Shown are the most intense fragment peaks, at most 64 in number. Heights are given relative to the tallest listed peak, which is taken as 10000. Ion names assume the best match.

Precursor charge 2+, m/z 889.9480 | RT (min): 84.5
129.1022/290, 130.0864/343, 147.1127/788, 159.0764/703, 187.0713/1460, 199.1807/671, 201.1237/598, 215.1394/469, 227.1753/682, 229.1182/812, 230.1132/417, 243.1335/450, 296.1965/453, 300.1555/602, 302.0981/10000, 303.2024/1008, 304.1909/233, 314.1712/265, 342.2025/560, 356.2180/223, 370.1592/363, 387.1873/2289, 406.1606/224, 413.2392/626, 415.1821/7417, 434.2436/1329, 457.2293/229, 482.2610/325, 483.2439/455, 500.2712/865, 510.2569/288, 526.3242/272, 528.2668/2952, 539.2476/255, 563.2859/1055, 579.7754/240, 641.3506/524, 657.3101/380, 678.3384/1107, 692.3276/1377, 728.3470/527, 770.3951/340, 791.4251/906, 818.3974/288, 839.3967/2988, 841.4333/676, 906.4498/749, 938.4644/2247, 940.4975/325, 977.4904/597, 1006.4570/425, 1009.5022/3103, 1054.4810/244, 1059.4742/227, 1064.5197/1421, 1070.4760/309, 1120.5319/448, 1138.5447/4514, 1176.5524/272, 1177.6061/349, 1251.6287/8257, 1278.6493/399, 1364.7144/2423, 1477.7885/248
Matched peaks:
- y1-H2O, 129.1022
- y1-NH3, 130.0864
- y1, 147.1127
- a2, 159.0764
- b2, 187.0713
- int LI-CO, 199.1807
- int DL-CO, 201.1237
- int IE-CO, 215.1394
- int LI, 227.1753
- int DL, 229.1182
- int IE, 243.1335
- int ADL, 300.1555
- b3, 302.0981
- y3, 303.2024
- int IEA, 314.1712
- int DLI, 342.2025
- int IIE, 356.2180
- a4, 387.1873
- int FEE, 406.1606
- int ADLI, 413.2392
- b4, 415.1821
- y4, 434.2436
- a5, 500.2712
- b5-H2O, 510.2569
- b5, 528.2668
- y5, 563.2859
- b6, 641.3506
- y6, 692.3276
- b7, 770.3951
- y7, 839.3967
- b8, 841.4333
- y8, 938.4644
- b9, 940.4975
- y9, 1009.5022
- y10-H2O, 1120.5319
- y10, 1138.5447
- y11, 1251.6287
- y12, 1364.7144
- y13, 1477.7885
Best match: DADLIIEAVFEEMGVK 0.99
Modified residues: none | Elemental formula: C79H127N17O27S | Calculated mass: 1777.8808 Da | Precursor mass error: +0.4 ppm | Share of listed intensity explained: 85% | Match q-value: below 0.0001 | Precursor neutral mass: 1777.881 Da

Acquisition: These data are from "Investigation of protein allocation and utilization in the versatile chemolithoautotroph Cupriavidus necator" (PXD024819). The sample was prepared from Cupriavidus necator H16. Sample details: strain: H16 (DSM 428); genome: GCA_000009285.2; material: whole cells; setting: chemostat steady state; medium: minimal medium, ammonium limitation (fructose carbon source); dilution rate: 0.20 per hour. The proteins were cleaved with trypsin. These are HCD spectra acquired on Q Exactive HF.